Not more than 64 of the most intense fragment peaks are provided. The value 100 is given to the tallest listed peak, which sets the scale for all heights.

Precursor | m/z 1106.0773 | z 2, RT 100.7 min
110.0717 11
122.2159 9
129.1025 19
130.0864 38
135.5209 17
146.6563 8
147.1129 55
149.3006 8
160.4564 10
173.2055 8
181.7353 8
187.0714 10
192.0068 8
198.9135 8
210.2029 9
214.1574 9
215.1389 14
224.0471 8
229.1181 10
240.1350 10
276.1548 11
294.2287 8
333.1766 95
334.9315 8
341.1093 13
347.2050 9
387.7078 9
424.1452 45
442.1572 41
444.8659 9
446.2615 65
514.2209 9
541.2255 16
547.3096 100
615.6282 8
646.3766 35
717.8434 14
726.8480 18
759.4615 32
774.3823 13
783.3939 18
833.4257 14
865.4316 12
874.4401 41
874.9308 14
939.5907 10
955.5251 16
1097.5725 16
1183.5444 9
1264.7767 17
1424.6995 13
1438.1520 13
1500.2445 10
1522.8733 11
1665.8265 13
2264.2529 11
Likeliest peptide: EGN(deam)GTVMGAEIRHVLVTLGEK, 40%; none of these, 60%
Observed mass: 2210.140 Da
Peak assignments: y5 at 547.3096 | y3 at 333.1766 | y4 at 446.2615 | y1 at 147.1129 | b5-H2O at 442.1572 | b17-H2O^2+ at 874.4401 | y1-NH3 at 130.0864 | y6 at 646.3766 | y7 at 759.4615 | y1-H2O at 129.1025 | b15^2+ at 783.3939 | b14^2+ at 726.8480 | y11 at 1264.7767 | precursor-NH3^2+ at 1097.5725 | y18^2+ at 955.5251 | b6-H2O at 541.2255 | b14-H2O^2+ at 717.8434 | internal TL at 215.1389 | b17-NH3^2+ at 874.9308 | b15-H2O^2+ at 774.3823 | b4-H2O at 341.1093 | Imm-H at 110.0717 | y2 at 276.1548 | b2 at 187.0714

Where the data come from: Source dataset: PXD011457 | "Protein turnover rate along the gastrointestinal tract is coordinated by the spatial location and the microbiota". Sample organism: Mus musculus. Experimental condition: fraction: SAX fraction pH 3. The proteins underwent trypsin digestion. Fragment ions were generated by HCD.